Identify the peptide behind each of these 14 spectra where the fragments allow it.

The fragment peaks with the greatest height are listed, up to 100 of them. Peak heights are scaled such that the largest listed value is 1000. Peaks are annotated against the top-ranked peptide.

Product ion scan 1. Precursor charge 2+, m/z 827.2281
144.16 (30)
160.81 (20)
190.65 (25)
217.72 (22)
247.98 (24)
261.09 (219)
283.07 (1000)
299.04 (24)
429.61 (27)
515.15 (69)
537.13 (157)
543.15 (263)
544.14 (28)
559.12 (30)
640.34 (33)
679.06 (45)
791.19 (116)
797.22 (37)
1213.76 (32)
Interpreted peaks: -
Suggested sequence: unassigned

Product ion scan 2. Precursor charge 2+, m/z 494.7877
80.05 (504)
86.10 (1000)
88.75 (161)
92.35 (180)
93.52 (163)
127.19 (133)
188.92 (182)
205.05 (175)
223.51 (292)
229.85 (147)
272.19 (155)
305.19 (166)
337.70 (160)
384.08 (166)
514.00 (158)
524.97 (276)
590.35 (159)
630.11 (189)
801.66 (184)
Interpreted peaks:
590.35 y6
86.10 imm(L/I)
Suggested sequence: LGEVVAATTK
Estimated confidence: 0.60

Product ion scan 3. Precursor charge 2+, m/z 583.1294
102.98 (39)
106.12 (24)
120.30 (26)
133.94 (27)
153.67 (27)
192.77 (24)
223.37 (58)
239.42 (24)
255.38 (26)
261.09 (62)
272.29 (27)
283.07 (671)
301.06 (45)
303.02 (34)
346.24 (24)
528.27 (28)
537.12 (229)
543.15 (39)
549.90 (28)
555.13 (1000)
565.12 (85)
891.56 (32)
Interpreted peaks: -
Suggested sequence: no confident match

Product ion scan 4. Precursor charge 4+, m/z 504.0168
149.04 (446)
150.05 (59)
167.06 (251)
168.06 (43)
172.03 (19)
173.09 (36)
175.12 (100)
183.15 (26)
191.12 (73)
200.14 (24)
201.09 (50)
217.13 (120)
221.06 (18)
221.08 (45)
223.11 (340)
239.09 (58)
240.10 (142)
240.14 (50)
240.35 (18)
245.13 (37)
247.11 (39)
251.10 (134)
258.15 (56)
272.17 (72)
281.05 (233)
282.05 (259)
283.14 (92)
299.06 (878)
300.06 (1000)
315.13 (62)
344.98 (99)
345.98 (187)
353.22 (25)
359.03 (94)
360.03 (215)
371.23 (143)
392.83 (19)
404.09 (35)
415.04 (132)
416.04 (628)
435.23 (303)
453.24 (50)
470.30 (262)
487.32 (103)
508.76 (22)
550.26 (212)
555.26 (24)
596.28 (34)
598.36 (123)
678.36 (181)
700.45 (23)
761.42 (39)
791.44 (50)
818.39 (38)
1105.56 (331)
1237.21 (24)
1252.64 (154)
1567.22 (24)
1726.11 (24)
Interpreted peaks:
175.12 y1 +R
272.17 y2 +P
435.23 y3 +Y
550.26 y4 +D
678.36 y5 +K
791.44 y6 +L
453.24 y7 2+ +N
1105.56 y9 +AE
1252.64 y10 +F
258.15 b2 +KE
371.23 b3 +L
470.30 b4 +V
598.36 b5 +Q
761.42 b6 +Y
508.76 y8-H2O 2+
240.14 b2-H2O
353.22 b3-H2O
315.13 internal AEN
Suggested sequence: KELVQYFAENLKDYPR
Estimated confidence: 0.99
Share of listed intensity explained: 27%

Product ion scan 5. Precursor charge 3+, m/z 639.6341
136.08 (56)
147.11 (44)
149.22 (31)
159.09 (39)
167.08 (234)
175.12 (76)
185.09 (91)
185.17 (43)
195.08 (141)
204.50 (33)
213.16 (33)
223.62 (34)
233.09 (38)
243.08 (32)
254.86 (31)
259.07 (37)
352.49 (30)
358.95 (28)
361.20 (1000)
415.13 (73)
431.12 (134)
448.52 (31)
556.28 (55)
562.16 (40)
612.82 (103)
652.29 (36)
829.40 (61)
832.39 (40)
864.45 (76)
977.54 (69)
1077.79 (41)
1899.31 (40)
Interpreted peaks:
175.12 y1 +R
361.20 y2 +W
556.28 y8 2+
612.82 y9 2+ +I
259.07 b2-H2O
431.12 b4-H2O
562.16 b5-H2O
185.17 internal IV-CO
213.16 internal IV
159.09 imm(W)
Suggested sequence: EM(+15.99)DGMIIVWGHRDWR
Estimated confidence: 0.50
Alternatives: EMDGM(+15.99)IIVWGHRDWR - 0.40

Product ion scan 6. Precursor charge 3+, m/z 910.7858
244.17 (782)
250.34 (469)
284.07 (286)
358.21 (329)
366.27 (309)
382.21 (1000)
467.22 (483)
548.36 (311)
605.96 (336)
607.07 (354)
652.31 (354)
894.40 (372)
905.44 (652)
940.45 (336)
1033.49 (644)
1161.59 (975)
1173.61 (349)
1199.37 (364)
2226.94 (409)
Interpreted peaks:
244.17 y2 +PK
358.21 y3 +N
1033.49 y9
1161.59 y10 +K
467.22 b5
652.31 b7 +NA
1173.61 b12
905.44 b17-NH3 2+
Suggested sequence: (-17.03)-QANIGNAHAITVC(+57.02)VHKEFGVQDNPK
Estimated confidence: 0.90
Share of listed intensity explained: 50%

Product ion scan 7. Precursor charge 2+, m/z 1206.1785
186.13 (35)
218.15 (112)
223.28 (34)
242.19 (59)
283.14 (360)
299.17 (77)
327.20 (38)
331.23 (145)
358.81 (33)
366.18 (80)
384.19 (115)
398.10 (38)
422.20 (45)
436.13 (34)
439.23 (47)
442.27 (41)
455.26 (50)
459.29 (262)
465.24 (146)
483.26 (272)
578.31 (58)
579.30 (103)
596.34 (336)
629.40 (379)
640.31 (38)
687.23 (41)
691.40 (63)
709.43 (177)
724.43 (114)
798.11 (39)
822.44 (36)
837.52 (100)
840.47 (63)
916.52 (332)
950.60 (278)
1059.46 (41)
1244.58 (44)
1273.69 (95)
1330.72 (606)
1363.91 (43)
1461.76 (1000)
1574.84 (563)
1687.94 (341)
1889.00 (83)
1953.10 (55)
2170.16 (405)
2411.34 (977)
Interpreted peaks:
218.15 y2 +AK
331.23 y3 +I
459.29 y4 +Q
629.40 y6 +GI
916.52 y9 +GMV
1273.69 y14
1330.72 y15 +G
1461.76 y16 +M
1574.84 y17 +I
1687.94 y18 +L
2170.16 y23
242.19 b2 +IK
724.43 b7
837.52 b8 +L
950.60 b9 +I
1953.10 b21
442.27 y4-NH3
2411.34 precursor
283.14 internal PGQ
299.17 internal GIQ
384.19 internal PGQT
483.26 internal PGQTV
596.34 internal PGQTVL
Suggested sequence: IKPGQTVLIMGGGSGVGMVGIQIAK
Estimated confidence: 0.90
Share of listed intensity explained: 83%

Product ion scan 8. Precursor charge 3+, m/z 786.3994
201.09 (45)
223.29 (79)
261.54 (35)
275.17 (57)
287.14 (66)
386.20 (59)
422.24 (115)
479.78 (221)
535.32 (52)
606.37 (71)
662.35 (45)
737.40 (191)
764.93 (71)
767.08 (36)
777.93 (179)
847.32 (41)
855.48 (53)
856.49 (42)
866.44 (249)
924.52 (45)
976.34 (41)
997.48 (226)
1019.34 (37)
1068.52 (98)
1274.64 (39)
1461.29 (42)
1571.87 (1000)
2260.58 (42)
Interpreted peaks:
275.17 y3 +GAK
422.24 y4 +F
535.32 y5 +L
606.37 y6 +A
737.40 y7 +M
866.44 y8 +E
997.48 y9 +M
1068.52 y10 +A
287.14 b3 +SAQ
386.20 b4 +V
924.52 b9-H2O
Suggested sequence: SAQVLKEVSFAEAMEMALFGAK
Estimated confidence: 0.90
Share of listed intensity explained: 38%

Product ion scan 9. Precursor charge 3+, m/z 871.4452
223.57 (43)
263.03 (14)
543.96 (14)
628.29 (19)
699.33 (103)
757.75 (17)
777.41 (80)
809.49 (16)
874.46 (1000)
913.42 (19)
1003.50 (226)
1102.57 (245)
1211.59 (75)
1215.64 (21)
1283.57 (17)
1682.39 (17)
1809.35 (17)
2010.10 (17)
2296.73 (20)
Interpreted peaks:
777.41 y7
874.46 y8 +P
1003.50 y9 +E
1102.57 y10 +V
1215.64 y11 +L
699.33 b7
913.42 b9 +VD
1211.59 b12 +IAN
Suggested sequence: AVVDGQEVDIANWLVEPPGLFMGR
Estimated confidence: 0.90
Share of listed intensity explained: 89%

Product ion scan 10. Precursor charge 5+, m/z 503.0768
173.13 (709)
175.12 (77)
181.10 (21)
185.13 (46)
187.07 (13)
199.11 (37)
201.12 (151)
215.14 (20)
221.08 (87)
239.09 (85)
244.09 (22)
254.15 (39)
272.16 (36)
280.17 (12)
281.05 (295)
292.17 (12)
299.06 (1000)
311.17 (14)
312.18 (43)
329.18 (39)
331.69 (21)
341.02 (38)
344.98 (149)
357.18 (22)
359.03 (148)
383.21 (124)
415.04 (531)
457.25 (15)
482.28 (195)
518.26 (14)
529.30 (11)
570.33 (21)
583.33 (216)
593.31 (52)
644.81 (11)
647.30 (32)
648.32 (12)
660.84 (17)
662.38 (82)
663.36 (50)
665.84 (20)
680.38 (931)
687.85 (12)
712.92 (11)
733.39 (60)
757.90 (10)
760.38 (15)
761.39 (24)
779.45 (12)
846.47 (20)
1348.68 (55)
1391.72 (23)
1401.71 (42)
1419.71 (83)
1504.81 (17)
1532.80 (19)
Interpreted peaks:
175.12 y1 +R
312.18 y2 +H
383.21 y3 +A
482.28 y4 +V
583.33 y5 +T
292.17 y5 2+
680.38 y6 +P
779.45 y7 +V
201.12 b2 +SL
272.16 b3 +A
1348.68 b13
662.38 y6-H2O
663.36 y6-NH3
331.69 y6-H2O 2+
254.15 b3-H2O
665.84 b13-H2O 2+
173.13 a2
181.10 internal PT-H2O
185.13 internal LA
187.07 internal AD
199.11 internal PT
244.09 internal ADG
357.18 internal LADG
Suggested sequence: SLADGIKFSDKDASIALVPTVAHR
Estimated confidence: 0.90
Share of listed intensity explained: 50%

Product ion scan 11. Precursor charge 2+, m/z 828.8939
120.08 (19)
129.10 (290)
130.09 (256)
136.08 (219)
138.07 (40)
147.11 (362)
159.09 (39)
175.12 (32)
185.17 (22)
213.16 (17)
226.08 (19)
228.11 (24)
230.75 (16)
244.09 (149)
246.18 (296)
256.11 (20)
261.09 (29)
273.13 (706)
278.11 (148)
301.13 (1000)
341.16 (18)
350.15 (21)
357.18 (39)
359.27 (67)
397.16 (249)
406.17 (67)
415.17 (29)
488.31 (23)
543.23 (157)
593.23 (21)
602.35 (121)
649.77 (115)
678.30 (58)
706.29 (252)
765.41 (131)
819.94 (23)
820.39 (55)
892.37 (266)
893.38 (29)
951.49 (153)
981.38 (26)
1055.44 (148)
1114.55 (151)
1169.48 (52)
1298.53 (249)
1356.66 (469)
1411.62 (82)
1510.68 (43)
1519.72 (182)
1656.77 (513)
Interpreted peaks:
147.11 y1 +K
246.18 y2 +V
359.27 y3 +L
488.31 y4 +E
602.35 y5 +N
765.41 y6 +Y
951.49 y7 +W
1114.55 y8 +Y
1356.66 y10 +NQ
1519.72 y11 +Y
301.13 b2 +HY
415.17 b3 +N
543.23 b4 +Q
706.29 b5 +Y
892.37 b6 +W
1055.44 b7 +Y
1169.48 b8 +N
1298.53 b9 +E
649.77 b9 2+
1411.62 b10 +L
1510.68 b11 +V
129.10 y1-H2O
130.09 y1-NH3
397.16 b3-H2O
273.13 a2
678.30 a5
820.39 precursor-NH3 2+
185.17 internal LV-CO
213.16 internal LV
226.08 internal NE-H2O
244.09 internal NE
278.11 internal YN
350.15 internal YW
357.18 internal NEL
406.17 internal YNQ
136.08 imm(Y)
159.09 imm(W)
Suggested sequence: HYNQYWYNELVK
Estimated confidence: 0.99
Share of listed intensity explained: 89%

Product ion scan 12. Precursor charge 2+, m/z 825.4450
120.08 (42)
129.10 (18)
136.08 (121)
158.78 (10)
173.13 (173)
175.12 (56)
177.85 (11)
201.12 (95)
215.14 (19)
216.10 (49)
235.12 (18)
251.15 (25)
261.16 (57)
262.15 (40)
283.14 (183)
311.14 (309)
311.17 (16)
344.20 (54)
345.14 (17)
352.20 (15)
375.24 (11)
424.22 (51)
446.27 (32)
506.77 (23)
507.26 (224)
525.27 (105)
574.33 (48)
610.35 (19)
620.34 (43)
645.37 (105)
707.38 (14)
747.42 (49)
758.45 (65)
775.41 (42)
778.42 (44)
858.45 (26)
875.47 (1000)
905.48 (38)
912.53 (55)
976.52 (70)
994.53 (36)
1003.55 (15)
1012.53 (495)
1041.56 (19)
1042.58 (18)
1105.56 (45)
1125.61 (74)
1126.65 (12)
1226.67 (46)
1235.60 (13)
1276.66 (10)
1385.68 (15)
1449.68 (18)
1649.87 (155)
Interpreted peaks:
175.12 y1 +R
707.38 y6
778.42 y7 +A
875.47 y8 +P
1012.53 y9 +H
506.77 y9 2+
1125.61 y10 +I
1226.67 y11 +T
311.14 b2 +YF
424.22 b3 +L
525.27 b4 +T
775.41 b6 +IH
858.45 y8-NH3
507.26 b4-H2O
620.34 b5-H2O
283.14 a2
747.42 a6
1649.87 precursor
215.14 internal LT
235.12 internal HP
251.15 internal IH
261.16 internal FL
311.17 internal PAAA
352.20 internal TIH
120.08 imm(F)
136.08 imm(Y)
Suggested sequence: YFLTIHPAAAIYNR
Estimated confidence: 0.99
Share of listed intensity explained: 75%

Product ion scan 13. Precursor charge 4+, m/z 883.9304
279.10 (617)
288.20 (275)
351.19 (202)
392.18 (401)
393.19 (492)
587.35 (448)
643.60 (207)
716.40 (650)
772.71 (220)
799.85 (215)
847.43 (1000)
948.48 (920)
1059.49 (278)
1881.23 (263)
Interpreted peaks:
587.35 y5
716.40 y6 +E
847.43 y7 +M
948.48 y8 +T
1059.49 b9
Suggested sequence: DKDHGTYELALELLKDELEDEQTMEDILAR
Estimated confidence: 0.60

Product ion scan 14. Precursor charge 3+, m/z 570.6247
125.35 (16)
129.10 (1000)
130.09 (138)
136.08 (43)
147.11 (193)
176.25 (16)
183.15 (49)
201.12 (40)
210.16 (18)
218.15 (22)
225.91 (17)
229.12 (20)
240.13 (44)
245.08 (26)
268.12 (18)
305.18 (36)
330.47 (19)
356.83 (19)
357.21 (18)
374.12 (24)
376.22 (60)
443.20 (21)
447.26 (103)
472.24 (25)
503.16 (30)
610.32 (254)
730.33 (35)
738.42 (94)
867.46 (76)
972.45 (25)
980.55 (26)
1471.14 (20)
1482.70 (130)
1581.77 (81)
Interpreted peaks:
147.11 y1 +K
218.15 y2 +A
305.18 y3 +S
376.22 y4 +A
447.26 y5 +A
610.32 y6 +Y
738.42 y7 +K
867.46 y8 +E
980.55 y9 +L
1482.70 y13
1581.77 y14 +V
357.21 b3 +KVE
472.24 b4 +D
730.33 b6 +EE
972.45 b8 +LE
129.10 y1-H2O
130.09 y1-NH3
201.12 y2-NH3
210.16 b2-H2O
229.12 internal VE
245.08 internal ED
374.12 internal EDE
503.16 internal EDEE
136.08 imm(Y)
Suggested sequence: KVEDEELEKYAASAK
Estimated confidence: 0.99
Share of listed intensity explained: 91%

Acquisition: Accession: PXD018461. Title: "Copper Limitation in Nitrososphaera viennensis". Origin (species): Nitrososphaera viennensis EN76. Enzyme: trypsin. Measured on Q Exactive Plus. Fragment peaks have been charge-reduced to 1+ wherever their charge could be determined.